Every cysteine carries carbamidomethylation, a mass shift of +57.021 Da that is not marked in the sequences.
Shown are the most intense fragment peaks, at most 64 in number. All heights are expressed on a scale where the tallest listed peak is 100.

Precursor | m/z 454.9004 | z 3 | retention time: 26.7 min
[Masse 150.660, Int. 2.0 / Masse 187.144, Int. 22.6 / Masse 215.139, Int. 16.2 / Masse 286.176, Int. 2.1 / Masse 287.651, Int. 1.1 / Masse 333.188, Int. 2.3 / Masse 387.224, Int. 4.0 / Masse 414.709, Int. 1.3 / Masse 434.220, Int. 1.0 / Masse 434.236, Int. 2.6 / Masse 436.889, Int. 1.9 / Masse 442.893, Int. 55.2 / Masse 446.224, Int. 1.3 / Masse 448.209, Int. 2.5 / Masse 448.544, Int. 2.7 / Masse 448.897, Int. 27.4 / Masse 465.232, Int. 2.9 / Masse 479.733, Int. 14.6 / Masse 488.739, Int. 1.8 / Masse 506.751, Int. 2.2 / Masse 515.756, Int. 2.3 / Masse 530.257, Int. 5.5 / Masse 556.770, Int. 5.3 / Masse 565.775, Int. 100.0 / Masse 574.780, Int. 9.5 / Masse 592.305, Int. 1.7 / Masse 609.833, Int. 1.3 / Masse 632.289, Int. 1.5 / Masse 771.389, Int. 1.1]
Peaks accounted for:
333.19,y3
434.24,y4
592.31,y6
488.74,y10²⁺
574.78,y12²⁺
215.14,b2
286.18,b3
387.22,b4
771.39,b8
287.65,y6-H2O²⁺
479.73,y10-H2O²⁺
530.26,y11-H2O²⁺
565.78,y12-H2O²⁺
187.14,a2
448.90,p-H2O³⁺
Rank 1: TIATPTGEGTTSAR
Conf.: 90%
Could also be: none
Mods: none; Formula: C55H95N17O23; Calculated monoisotopic mass: 1361.6787 Da; Precursor mass error: +0.5 ppm; Bonds covered: 6 of 13; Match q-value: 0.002; Specificity: one end was not made by the enzyme; Order taken from the database: T1-I2, P5-E8, G9-T10, S12-R14

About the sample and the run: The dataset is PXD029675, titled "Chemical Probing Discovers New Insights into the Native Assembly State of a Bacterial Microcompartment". The sample is from Salmonella enterica subsp. enterica serovar Typhimurium str. LT2. Conditions of this sample: strain: LT2; treatment: DSSO cross-linker. The digest was prepared with trypsin. Precursors were fragmented using CID; instrument: Orbitrap Fusion Lumos.